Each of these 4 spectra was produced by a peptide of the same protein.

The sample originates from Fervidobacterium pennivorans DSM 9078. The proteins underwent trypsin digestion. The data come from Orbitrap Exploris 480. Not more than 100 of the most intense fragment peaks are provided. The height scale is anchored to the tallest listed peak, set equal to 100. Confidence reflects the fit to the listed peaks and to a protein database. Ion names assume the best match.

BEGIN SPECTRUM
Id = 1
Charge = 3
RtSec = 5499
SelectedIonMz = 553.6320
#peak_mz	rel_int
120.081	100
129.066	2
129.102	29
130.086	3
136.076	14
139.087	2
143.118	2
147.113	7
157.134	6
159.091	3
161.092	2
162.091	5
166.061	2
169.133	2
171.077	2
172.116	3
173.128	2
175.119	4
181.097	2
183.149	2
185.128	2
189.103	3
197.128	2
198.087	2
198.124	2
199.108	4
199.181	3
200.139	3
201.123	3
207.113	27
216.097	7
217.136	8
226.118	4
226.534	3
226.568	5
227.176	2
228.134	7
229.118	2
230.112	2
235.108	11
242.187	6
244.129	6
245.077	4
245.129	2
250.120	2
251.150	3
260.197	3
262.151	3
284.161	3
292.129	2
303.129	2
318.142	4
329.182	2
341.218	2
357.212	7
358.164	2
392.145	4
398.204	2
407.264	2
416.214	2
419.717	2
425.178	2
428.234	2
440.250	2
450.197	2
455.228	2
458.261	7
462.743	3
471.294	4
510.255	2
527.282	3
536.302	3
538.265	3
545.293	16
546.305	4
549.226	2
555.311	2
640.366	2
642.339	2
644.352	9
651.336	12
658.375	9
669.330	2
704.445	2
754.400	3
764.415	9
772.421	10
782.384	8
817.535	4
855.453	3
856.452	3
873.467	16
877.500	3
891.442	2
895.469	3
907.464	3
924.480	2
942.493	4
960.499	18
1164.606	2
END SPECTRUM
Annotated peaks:
imm. F 120.081
y1-H2O 129.102
y1-NH3 130.086
y1 147.113
a2 217.136
y2-H2O 242.187
b2 245.129
y2 260.197
int DEF 392.145
y3 407.264
int HGTE 425.178
y4 536.302
y9-H2O++ 545.293
y11-H2O++ 642.339
y5 651.336
y6 764.415
b7 782.384
y7 877.500
b8 895.469
y10 1164.606
Peptide: MIIHGTELLDEFLK
Conf.: 99%
Not ruled out: none

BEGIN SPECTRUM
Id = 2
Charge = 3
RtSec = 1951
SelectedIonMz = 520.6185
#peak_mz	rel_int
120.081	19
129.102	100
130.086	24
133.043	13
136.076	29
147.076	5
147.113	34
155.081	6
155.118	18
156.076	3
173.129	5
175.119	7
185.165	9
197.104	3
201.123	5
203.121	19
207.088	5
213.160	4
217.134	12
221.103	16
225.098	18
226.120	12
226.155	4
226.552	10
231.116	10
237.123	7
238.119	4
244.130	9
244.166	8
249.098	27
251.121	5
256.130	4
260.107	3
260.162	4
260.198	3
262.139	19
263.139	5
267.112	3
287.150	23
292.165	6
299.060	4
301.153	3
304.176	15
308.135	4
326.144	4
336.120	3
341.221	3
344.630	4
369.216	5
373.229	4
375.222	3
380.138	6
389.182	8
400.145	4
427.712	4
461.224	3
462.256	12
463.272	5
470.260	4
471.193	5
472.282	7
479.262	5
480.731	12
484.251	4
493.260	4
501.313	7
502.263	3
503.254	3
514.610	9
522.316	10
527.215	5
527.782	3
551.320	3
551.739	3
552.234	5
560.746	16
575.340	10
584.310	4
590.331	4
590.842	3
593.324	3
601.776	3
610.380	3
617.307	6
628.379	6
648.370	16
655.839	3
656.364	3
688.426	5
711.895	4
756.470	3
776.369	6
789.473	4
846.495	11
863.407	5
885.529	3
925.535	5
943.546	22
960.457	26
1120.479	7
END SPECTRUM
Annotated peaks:
y1-H2O 129.102
y1-NH3 130.086
imm. Y 136.076
y1 147.113
a2 197.104
b2-H2O 207.088
b2 225.098
int PGT-H2O 238.119
y2-H2O 244.130
int PGT 256.130
y2 262.139
b3-H2O 308.135
b3 326.144
int PGTI 369.216
y3 375.222
b8-H2O++ 427.712
y4 462.256
y9-H2O++ 463.272
b4-H2O 471.193
y9++ 472.282
b9-H2O++ 484.251
b9++ 493.260
precursor-H2O+++ 514.610
y5 575.340
b11-H2O++ 584.310
b11++ 593.324
b5 617.307
y6 688.426
y13++ 711.895
y7 789.473
y8 846.495
y9-H2O 925.535
y9 943.546
Peptide: HSTYKPGTIISIDK
Conf.: 99%
Not ruled out: none
Looks chimeric with: VMLVC[Carbamidomethyl]PSC[Carbamidomethyl]DKPTR/3 at m/z 521.59, with y1 175.119, b2 231.116, y4 501.313, y6 776.369, y7 863.407, y8 960.457

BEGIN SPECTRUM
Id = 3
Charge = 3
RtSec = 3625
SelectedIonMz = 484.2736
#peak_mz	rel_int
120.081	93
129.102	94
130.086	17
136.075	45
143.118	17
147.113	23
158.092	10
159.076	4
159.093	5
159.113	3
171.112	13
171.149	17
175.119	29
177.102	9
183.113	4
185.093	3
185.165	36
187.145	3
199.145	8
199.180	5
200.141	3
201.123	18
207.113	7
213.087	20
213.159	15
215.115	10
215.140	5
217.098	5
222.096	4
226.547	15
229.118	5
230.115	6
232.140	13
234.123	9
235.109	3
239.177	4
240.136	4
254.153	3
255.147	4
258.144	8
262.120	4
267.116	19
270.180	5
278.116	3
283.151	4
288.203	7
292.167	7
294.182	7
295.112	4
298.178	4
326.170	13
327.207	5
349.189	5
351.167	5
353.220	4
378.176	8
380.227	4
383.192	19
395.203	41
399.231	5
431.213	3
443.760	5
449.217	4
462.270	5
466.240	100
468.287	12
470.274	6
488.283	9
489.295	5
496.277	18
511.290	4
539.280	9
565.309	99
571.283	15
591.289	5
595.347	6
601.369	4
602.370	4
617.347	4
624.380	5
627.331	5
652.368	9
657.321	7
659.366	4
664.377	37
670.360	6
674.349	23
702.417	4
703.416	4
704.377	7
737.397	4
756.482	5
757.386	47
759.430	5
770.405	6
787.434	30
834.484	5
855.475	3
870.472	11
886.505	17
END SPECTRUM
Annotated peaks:
imm. Y 136.075
y1-NH3 158.092
y1 175.119
y2-NH3 215.115
y2 232.140
int GIV 270.180
b2 292.167
int PDI 326.170
y3-NH3 378.176
int PDIG 383.192
y3 395.203
y4-NH3 449.217
y4 466.240
int PDIGI 496.277
y5 565.309
int PDIGIV 595.347
b6-NH3 657.321
y6 664.377
b6 674.349
b7-NH3 770.405
b7 787.434
y8 834.484
b8 886.505
Peptide: YKPDIGIVVAYGR
Conf.: 98%
Not ruled out: none

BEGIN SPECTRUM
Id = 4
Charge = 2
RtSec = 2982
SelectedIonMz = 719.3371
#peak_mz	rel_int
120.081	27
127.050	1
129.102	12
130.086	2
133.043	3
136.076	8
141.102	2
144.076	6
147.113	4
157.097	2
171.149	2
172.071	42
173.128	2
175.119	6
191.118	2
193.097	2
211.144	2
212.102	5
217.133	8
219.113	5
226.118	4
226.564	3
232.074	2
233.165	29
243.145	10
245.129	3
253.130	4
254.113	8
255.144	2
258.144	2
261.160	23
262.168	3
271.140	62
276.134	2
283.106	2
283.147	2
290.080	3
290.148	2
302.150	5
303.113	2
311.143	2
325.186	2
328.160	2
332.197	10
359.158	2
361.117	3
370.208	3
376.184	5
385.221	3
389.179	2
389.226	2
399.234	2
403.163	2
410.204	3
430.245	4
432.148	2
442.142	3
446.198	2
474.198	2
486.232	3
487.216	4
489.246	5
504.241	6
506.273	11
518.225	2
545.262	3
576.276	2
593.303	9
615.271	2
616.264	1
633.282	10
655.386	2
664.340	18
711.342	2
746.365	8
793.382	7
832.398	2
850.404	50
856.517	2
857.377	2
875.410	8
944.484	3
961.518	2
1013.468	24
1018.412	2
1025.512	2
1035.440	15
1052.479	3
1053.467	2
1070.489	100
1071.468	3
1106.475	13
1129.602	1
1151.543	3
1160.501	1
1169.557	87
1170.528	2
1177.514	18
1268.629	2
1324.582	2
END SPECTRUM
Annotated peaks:
imm. F 120.081
y1-H2O 129.102
y1-NH3 130.086
imm. C(cam) 133.043
y1 147.113
a2 233.165
b2 261.160
int FAA 290.148
int AAC[Carbamidomethyl] 303.113
b3 332.197
y3-NH3 359.158
int AC[Carbamidomethyl]E 361.117
y3 376.184
b4-H2O 385.221
int C[Carbamidomethyl]EI 403.163
int AC[Carbamidomethyl]EI 474.198
y4-H2O 486.232
y4-NH3 487.216
y4 504.241
y8++ 518.225
y5-H2O 615.271
y5 633.282
y6 746.365
y7 875.410
y8-NH3 1018.412
y8 1035.440
y9 1106.475
y10 1177.514
y11 1324.582
Peptide: LFAAC[Carbamidomethyl]EIEQNDK
Conf.: 99%
Not ruled out: none

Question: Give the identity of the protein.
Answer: Methionyl-tRNA formyltransferase (fmt, H9UD23).

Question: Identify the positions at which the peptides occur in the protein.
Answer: YKPDIGIVVAYGR (85-97), MIIHGTELLDEFLK (174-187), LFAACEIEQNDK (247-258), HSTYKPGTIISIDK (259-272).

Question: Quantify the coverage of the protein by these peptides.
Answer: Covered residues: 53/319 (17%).